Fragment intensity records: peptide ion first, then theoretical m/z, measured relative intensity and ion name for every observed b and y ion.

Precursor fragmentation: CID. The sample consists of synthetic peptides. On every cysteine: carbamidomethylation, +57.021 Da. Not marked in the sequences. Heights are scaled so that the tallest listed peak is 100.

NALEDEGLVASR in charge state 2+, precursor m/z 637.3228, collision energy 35
186.0873;3.00 = b2,
262.1510;15.00 = y2,
299.1714;29.00 = b3,
333.1881;46.00 = y3,
428.2140;15.00 = b4,
432.2565;41.99 = y4,
488.2407;1.00 = y9^2+,
543.2409;9.00 = b5,
544.7828;28.00 = y10^2+,
545.3406;23.00 = y5,
580.3013;6.00 = y11^2+,
602.3621;36.01 = y6,
672.2835;12.00 = b6,
729.3050;4.00 = b7,
731.4046;17.00 = y7,
842.3890;22.00 = b8,
846.4316;60.99 = y8,
941.4575;30.00 = b9,
975.4742;100.00 = y9,
1012.4946;17.00 = b10,
1088.5582;40.99 = y10,
1099.5266;5.00 = b11

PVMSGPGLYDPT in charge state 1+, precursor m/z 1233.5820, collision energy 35
608.2926;1.00 = y5,
739.3807;10.00 = b8,
762.3668;9.00 = y7,
819.3883;8.00 = y8,
902.4440;18.01 = b9,
906.4203;6.00 = y9,
1017.4710;100.00 = b10,
1037.4608;6.00 = y10,
1114.5238;5.00 = b11

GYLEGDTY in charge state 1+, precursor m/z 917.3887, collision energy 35
334.1761;6.00 = b3,
455.1772;1.00 = y4,
463.2187;12.00 = b4,
520.2402;5.00 = b5,
584.2198;22.00 = y5,
635.2672;26.00 = b6,
697.3039;32.01 = y6,
736.3148;100.00 = b7

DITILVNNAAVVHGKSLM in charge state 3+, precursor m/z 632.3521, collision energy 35
229.1183;3.00 = b2,
330.1660;8.00 = b3,
336.6785;1.00 = y6^2+,
435.7469;8.00 = y8^2+,
443.2500;10.00 = b4,
471.2655;4.00 = y9^2+,
478.2694;1.00 = y4,
506.7841;1.00 = y10^2+,
535.2908;2.00 = y5,
556.3341;52.98 = b5,
563.8055;4.00 = y11^2+,
620.8270;17.00 = y12^2+,
655.4025;6.00 = b6,
670.3612;58.98 = y13^2+,
672.3497;4.00 = y6,
709.3936;1.00 = b14^2+,
726.9032;81.98 = y14^2+,
769.4454;2.00 = b7,
771.4182;2.00 = y7,
783.4453;39.99 = y15^2+,
833.9691;100.00 = y16^2+,
873.4991;3.00 = b17^2+,
1012.5608;1.00 = y10,
1025.5626;2.00 = b10

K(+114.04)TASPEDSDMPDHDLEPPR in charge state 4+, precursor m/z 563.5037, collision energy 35
175.1190;2.00 = y1,
185.1159;4.00 = y3^2+,
272.1717;2.00 = y2,
300.1610;6.00 = b5^2+,
344.1928;5.00 = b2,
359.1771;5.00 = y9^3+,
364.6823;27.00 = b6^2+,
369.2245;41.99 = y3,
402.8572;6.00 = y10^3+,
415.2299;5.00 = b3,
422.1958;24.00 = b7^2+,
432.2221;3.00 = y7^2+,
441.1996;2.00 = y11^3+,
465.7118;32.01 = b8^2+,
470.2102;14.00 = y12^3+,
498.2671;12.00 = y4,
502.2620;60.01 = b4,
508.5526;18.99 = y13^3+,
509.2123;8.00 = b13^3+,
523.2253;39.99 = b9^2+,
538.2620;100.00 = y9^2+,
547.5546;4.00 = b14^3+,
551.5668;8.00 = y14^3+,
583.9177;21.00 = y15^3+,
585.2493;12.00 = b15^3+,
588.7455;29.00 = b10^2+,
599.3148;3.00 = b5,
603.7822;62.01 = y10^2+,
611.3511;1.00 = y5,
612.9283;4.00 = y16^3+,
628.2635;24.00 = b16^3+,
636.6074;1.00 = y17^3+,
637.2719;2.00 = b11^2+,
661.2957;33.01 = y11^2+,
694.7853;1.00 = b12^2+,
704.8117;29.00 = y12^2+,
728.3574;18.99 = b6,
762.3252;49.00 = y13^2+,
763.3148;38.99 = b13^2+,
820.8283;15.00 = b14^2+,
826.8465;4.00 = y14^2+,
843.3843;6.00 = b7,
877.3703;12.00 = b15^2+,
930.4163;1.00 = b8,
941.8916;5.00 = b16^2+,
1045.4432;4.00 = b9

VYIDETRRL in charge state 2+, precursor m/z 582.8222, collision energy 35
263.1390;37.01 = b2,
273.1795;20.00 = y4^2+,
288.2030;8.00 = y2,
337.7008;100.00 = y5^2+,
376.2231;3.00 = b3,
395.2143;17.00 = y6^2+,
444.3041;2.00 = y3,
451.7563;14.00 = y7^2+,
491.2500;9.00 = b4,
517.2749;28.00 = b8^2+,
533.2880;18.01 = y8^2+,
545.3518;15.00 = y4,
620.2926;2.00 = b5,
674.3944;9.00 = y5,
789.4213;6.00 = y6,
877.4414;14.00 = b7,
902.5054;3.00 = y7

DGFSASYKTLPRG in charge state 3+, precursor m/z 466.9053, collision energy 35
173.0557;5.00 = b2,
320.1241;9.00 = b3,
329.1932;37.01 = y3,
336.2136;2.00 = y6^2+,
407.1561;3.00 = b4,
417.7452;3.00 = y7^2+,
428.6954;8.00 = b8^2+,
442.2773;4.00 = y4,
461.2613;7.00 = y8^2+,
478.1932;1.00 = b5,
479.2193;1.00 = b9^2+,
496.7798;24.00 = y9^2+,
535.7613;5.00 = b10^2+,
540.2958;100.00 = y10^2+,
543.3250;13.00 = y5,
565.2253;2.00 = b6,
584.2877;2.00 = b11^2+,
613.8300;46.00 = y11^2+,
642.3408;7.00 = y12^2+,
921.5153;1.00 = y8

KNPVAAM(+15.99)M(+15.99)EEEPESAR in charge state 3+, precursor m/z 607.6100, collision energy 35
243.1452;4.00 = b2,
246.1561;2.00 = y2,
280.1454;28.00 = y5^2+,
333.1881;9.00 = y3,
344.6667;2.00 = y6^2+,
364.6916;5.00 = b7^2+,
438.2093;8.00 = b8^2+,
439.2664;20.00 = b4,
462.2307;7.00 = y4,
473.7093;1.00 = y8^2+,
502.7306;28.00 = b9^2+,
510.3035;18.99 = b5,
547.2269;17.00 = y9^2+,
559.2834;100.00 = y5,
567.2519;45.00 = b10^2+,
581.3406;21.00 = b6,
620.7446;17.00 = y10^2+,
631.7732;75.98 = b11^2+,
656.2632;25.00 = y11^2+,
680.2996;3.00 = b12^2+,
688.3260;40.99 = y6,
691.7817;40.99 = y12^2+,
728.3760;14.00 = b7,
741.3160;2.00 = y13^2+,
744.8209;7.00 = b13^2+,
788.3369;5.00 = b14^2+,
789.8423;21.00 = y14^2+,
817.3687;30.00 = y7,
823.8555;14.00 = b15^2+,
846.8638;3.00 = y15^2+,
875.4114;3.00 = b8,
946.4113;10.00 = y8,
1004.4540;4.00 = b9,
1093.4467;4.00 = y9,
1133.4966;4.00 = b10,
1262.5392;10.00 = b11

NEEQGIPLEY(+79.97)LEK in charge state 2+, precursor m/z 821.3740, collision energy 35
244.0928;2.00 = b2,
373.1354;5.00 = b3,
389.2395;1.00 = y3,
486.2279;1.00 = y7^2+,
501.1940;6.00 = b4,
542.7700;2.00 = y8^2+,
558.2155;3.00 = b5,
632.2691;4.00 = y4,
635.3099;5.00 = y10^2+,
671.2995;23.00 = b6,
699.8312;8.00 = y11^2+,
761.3117;4.00 = y5,
764.3525;5.00 = y12^2+,
768.3522;4.00 = b7,
874.3958;3.00 = y6,
881.4363;2.00 = b8,
971.4485;100.00 = y7,
1010.4789;2.00 = b9,
1084.5326;6.00 = y8,
1141.5541;29.00 = y9,
1253.5085;5.00 = b10,
1269.6127;2.00 = y10,
1366.5927;2.00 = b11,
1398.6553;2.00 = y11,
1495.6353;2.00 = b12

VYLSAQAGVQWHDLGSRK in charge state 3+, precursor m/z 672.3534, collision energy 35
263.1390;8.00 = b2,
376.2231;3.00 = b3,
463.2551;2.00 = b4,
499.7620;2.00 = y8^2+,
534.2922;2.00 = b5,
560.3515;2.00 = y5,
563.7913;2.00 = y9^2+,
613.3254;3.00 = y10^2+,
641.8362;16.00 = y11^2+,
662.3508;2.00 = b6,
677.3547;1.00 = y12^2+,
728.3544;1.00 = b13^2+,
733.3879;3.00 = b7,
741.3840;14.00 = y13^2+,
776.9026;18.01 = y14^2+,
812.4373;2.00 = y7,
820.4186;56.98 = y15^2+,
856.9232;3.00 = b16^2+,
876.9606;100.00 = y16^2+,
889.4778;1.00 = b9,
958.4923;7.00 = y17^2+

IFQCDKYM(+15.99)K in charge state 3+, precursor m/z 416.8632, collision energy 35
261.1598;8.00 = b2,
389.2183;1.00 = b3,
430.6857;3.00 = y6^2+,
494.7150;58.98 = y7^2+,
568.2492;100.00 = y8^2+

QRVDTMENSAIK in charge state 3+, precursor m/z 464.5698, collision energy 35
147.1128;6.00 = y1,
250.1348;2.00 = b4^2+,
260.1969;6.00 = y2,
266.6581;3.00 = y5^2+,
285.1670;2.00 = b2,
300.6586;9.00 = b5^2+,
331.2340;12.00 = y3,
366.1789;18.01 = b6^2+,
384.2354;4.00 = b3,
396.6996;21.00 = y7^2+,
418.2660;9.00 = y4,
430.7002;29.00 = b7^2+,
447.2235;22.00 = y8^2+,
487.7216;4.00 = b8^2+,
499.2623;8.00 = b4,
531.2377;5.00 = b9^2+,
532.3090;43.99 = y5,
554.2712;2.00 = y10^2+,
566.7562;9.00 = b10^2+,
600.3100;34.01 = b5,
623.2982;18.99 = b11^2+,
632.3217;5.00 = y11^2+,
661.3515;100.00 = y6,
731.3505;11.00 = b6,
792.3920;8.00 = y7,
860.3931;2.00 = b7,
893.4397;3.00 = y8,
1132.5051;1.00 = b10

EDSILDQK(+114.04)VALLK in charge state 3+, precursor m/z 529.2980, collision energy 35
260.1969;3.00 = y2,
272.1969;2.00 = y5^2+,
373.2809;5.00 = y3,
393.2658;23.00 = y6^2+,
444.3181;25.00 = y4,
445.1929;6.00 = b4,
457.2951;14.00 = y7^2+,
514.8086;93.02 = y8^2+,
522.2538;1.00 = b8^2+,
543.3865;37.99 = y5,
558.2770;1.00 = b5,
571.3506;100.00 = y9^2+,
571.7880;62.99 = b9^2+,
627.8926;5.00 = y10^2+,
671.4086;15.00 = y11^2+,
673.3039;4.00 = b6,
720.3907;1.00 = b12^2+,
728.9221;2.00 = y12^2+,
801.3625;2.00 = b7